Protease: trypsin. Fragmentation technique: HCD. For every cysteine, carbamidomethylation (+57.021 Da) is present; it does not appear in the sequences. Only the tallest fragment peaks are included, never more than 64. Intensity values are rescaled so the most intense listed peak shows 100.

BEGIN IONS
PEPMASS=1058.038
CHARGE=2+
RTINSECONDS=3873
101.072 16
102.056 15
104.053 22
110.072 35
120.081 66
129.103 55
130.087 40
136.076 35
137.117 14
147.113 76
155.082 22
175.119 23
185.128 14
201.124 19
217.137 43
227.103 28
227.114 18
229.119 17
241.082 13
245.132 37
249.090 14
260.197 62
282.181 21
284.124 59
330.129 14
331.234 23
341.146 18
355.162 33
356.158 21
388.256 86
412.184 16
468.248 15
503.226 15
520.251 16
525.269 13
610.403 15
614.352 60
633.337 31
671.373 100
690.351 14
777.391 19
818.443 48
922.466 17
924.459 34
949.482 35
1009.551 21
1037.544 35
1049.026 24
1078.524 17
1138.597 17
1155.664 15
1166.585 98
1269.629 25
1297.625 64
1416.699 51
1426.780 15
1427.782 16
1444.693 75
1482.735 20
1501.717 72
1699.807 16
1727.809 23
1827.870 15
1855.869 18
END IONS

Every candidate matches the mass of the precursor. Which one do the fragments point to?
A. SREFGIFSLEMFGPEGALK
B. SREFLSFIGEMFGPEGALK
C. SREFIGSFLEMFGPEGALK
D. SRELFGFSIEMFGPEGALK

SREFIGSFLEMFGPEGALK, labeled C.

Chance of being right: 0.99
Fragment annotation:
102.06 Imm-E
104.05 Imm-M
120.08 Imm-F
129.10 y1-H2O
130.09 y1-NH3
147.11 y1
155.08 int. GP
185.13 int. AL
227.10 int. PE
227.11 b2-NH3
260.20 y2
284.12 int. GPE
331.23 y3
341.15 int. GPEG
355.16 int. PEGA
356.16 b3-NH3
388.26 y4
468.25 int. PEGAL
503.23 b4-NH3
520.25 b4
614.35 y6
633.34 b5
671.37 y7
690.35 b6
777.39 b7
818.44 y8
924.46 b8
949.48 y9
1009.55 a9
1037.54 b9
1049.03 p-H2O 2+
1078.52 y10
1138.60 a10
1166.59 b10
1269.63 a11
1297.63 b11
1416.70 a12
1444.69 b12
1482.74 y14
1501.72 b13
1699.81 a15
1727.81 b15
1827.87 a17
1855.87 b17